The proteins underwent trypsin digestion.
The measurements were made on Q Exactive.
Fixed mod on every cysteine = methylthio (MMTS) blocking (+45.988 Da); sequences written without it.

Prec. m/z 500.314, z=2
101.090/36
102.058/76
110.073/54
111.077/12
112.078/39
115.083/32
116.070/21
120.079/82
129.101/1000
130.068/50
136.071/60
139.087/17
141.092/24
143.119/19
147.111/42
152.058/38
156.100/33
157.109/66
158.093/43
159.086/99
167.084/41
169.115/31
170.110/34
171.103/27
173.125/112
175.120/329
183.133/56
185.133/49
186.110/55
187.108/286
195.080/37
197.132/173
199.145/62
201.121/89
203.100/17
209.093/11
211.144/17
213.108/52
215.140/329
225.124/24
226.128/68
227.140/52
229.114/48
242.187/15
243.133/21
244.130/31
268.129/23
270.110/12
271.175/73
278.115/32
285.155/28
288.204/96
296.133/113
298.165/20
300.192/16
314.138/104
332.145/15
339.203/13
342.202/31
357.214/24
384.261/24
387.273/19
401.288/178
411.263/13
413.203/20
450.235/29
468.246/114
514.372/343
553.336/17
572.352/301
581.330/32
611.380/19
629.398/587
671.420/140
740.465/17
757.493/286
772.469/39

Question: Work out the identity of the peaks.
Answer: 175.120 [y1], 288.204 [y2], 401.288 [y3], 514.372 [y4], 629.398 [y5], 757.493 [y6], 243.133 [b2], 157.109 [y1-H2O], 158.093 [y1-NH3], 271.175 [y2-NH3], 384.261 [y3-NH3], 740.465 [y6-NH3], 225.124 [b2-H2O], 468.246 [b4-H2O], 581.330 [b5-H2O], 215.140 [a2], 342.202 [int DIL], 357.214 [int IKD]

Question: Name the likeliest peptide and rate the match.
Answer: EIKDILIR [99%]

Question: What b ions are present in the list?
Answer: b2.